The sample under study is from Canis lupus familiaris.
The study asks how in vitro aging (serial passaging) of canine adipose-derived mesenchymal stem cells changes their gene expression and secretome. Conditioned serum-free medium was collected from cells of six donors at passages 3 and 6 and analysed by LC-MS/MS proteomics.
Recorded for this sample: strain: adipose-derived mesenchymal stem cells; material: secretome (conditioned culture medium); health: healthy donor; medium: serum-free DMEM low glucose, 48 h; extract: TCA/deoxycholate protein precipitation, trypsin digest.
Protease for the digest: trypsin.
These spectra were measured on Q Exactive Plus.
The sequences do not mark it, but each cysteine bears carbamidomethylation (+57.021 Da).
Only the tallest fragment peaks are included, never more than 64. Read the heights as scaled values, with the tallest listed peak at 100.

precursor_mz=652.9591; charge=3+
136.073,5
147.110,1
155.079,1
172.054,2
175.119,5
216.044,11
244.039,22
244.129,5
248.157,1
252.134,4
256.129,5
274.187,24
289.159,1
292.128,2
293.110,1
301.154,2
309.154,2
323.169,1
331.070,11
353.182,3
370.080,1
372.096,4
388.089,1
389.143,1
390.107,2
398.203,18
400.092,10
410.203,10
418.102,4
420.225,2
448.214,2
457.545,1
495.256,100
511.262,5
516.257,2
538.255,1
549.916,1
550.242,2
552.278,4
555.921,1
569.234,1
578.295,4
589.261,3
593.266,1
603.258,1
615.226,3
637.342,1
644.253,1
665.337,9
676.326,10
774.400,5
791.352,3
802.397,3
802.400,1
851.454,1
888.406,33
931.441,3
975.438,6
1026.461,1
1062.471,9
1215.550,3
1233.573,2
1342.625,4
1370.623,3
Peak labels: b5+ 511.262, b7+ 665.337, b8+ 802.397, b9+ 931.441, b11++ 538.255, b13+ 1233.573, b14+ 1370.623, b17++ 888.406, y2-H2O+ 292.128, y2-NH3+ 293.110, y10-H2O++ 569.234, b13-H2O+ 1215.550, a7+ 637.342, a8+ 774.400, a14+ 1342.625, imm Y 136.073
Rank 1: RPGAEPGHEGSTGHYNQY 85%; another sequence or form 15%
PTMs: none | Elemental formula: C83H117N27O29 | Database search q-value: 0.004 | Termini: one end was not made by the enzyme | Residues the ladder does not order: R1-E5, P6-G7, G10-S11, T12-G13, Y15-Q17